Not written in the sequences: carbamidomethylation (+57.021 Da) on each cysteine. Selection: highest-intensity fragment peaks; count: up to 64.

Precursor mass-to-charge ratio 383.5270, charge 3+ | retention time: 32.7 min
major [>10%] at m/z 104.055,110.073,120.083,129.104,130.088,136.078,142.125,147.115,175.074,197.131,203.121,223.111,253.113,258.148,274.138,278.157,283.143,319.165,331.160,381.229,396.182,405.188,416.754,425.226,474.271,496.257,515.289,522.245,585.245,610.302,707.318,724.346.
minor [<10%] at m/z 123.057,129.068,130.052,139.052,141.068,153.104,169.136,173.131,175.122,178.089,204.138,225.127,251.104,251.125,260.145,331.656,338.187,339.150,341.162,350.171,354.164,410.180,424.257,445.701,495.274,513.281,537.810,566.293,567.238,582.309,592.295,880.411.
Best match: [Glu->pyro-Glu]-ELRDNNFMK [65%]
Measured neutral mass: 1147.559 Da
Fragment ions:
- 147.12: y(1)
- 278.16: y(2)
- 425.23: y(3)
- 225.13: b(2)
- 381.23: b(3)
- 496.26: b(4)
- 610.30: b(5)
- 724.35: b(6)
- 129.10: y(1)-18
- 130.09: y(1)-17
- 260.15: y(2)-18
- 522.25: y(4)-17
- 592.30: b(5)-18
- 707.32: b(6)-17
- 354.16: b(6)-17(2+)
- 197.13: a(2)
- 582.31: a(5)
- 104.06: imm M
- 120.08: imm F

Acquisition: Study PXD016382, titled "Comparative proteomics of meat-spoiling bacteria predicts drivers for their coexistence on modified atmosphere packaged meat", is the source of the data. The sample: material: bacterial cells; medium: meat simulation medium; time: exponential growth phase. For digestion, trypsin was used. Tandem mass spectra were obtained on Q Exactive HF-X by means of HCD fragmentation.